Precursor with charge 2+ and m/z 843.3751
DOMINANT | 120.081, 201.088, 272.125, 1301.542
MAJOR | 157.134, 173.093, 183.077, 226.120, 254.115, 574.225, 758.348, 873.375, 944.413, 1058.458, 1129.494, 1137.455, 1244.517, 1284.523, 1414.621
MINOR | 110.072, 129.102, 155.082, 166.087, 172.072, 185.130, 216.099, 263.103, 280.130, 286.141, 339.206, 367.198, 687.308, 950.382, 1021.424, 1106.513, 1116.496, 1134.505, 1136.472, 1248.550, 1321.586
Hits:
- EAALGDANADAINTGNF + a sodium ion in place of a proton (+21.982 Da) (site open) (90%)
Fragment ions: 166.087 y1 | 280.130 y2 | 873.375 y8 | 944.413 y9 | 1058.458 y10 | 1129.494 y11 | 1244.517 y12 | 1301.542 y13 | 1414.621 y14 | 201.088 b2 | 272.125 b3 | 950.382 b10 | 1021.424 b11 | 1134.505 b12 | 1248.550 b13 | 263.103 y2-NH3 | 1284.523 y13-NH3 | 183.077 b2-H2O | 254.115 b3-H2O | 367.198 b4-H2O | 1116.496 b12-H2O | 173.093 a2 | 1106.513 a12 | 157.134 int(AL-CO) | 172.072 int(GN) | 185.130 int(AL) | 216.099 int(NT) | 286.141 int(LGD) | 120.081 immonium F

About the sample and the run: Digestion protease: trypsin. These are HCD spectra.